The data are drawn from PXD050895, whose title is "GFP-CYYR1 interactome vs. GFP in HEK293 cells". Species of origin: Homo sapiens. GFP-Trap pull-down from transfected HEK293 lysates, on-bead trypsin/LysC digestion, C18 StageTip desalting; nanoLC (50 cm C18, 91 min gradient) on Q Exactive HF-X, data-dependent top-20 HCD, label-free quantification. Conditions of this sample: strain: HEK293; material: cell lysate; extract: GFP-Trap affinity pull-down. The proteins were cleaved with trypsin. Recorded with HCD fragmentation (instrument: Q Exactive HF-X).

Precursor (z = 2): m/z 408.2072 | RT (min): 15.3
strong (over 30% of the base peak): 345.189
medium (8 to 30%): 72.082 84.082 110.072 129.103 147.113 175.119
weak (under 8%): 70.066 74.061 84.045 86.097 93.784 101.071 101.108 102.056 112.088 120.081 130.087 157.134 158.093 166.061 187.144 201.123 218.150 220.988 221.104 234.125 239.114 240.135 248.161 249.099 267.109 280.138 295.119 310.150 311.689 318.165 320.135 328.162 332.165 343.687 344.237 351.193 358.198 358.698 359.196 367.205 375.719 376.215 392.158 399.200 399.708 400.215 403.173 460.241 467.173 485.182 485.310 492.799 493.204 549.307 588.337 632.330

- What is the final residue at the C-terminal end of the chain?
  Lysine (K).

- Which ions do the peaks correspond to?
  84.045 imm E-H2O, 84.082 imm K-NH3, 86.097 imm L/I, 101.108 imm K, 102.056 a1, 110.072 imm H, 129.103 y1-H2O, 130.087 y1-NH3, 147.113 y1, 201.123 y2-NH3, 218.150 y2, 239.114 a2, 249.099 b2-H2O, 267.109 b2, 310.150 a3, 311.689 y6-CH4SO++, 320.135 b3-H2O, 332.165 int. AM[Oxidation]L, 343.687 y6++, 399.200 p-H2O++, 467.173 b4-H2O, 485.182 b4, 485.310 y5-CH4SO, 549.307 y5

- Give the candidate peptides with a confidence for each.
  1) EHAM[Oxidation]LAK (99%)

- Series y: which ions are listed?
  y1, y2, y5 and y6.

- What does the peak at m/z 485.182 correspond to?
  What appears at m/z 485.182 is b4, namely the first 4 residues (EHAM), charge 1+.

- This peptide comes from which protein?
  Eukaryotic peptide chain release factor GTP-binding subunit ERF3B (GSPT2, Q8IYD1), residues 331 to 337; it is shared, with other genes numbering 1.

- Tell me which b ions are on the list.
  b2 and b4.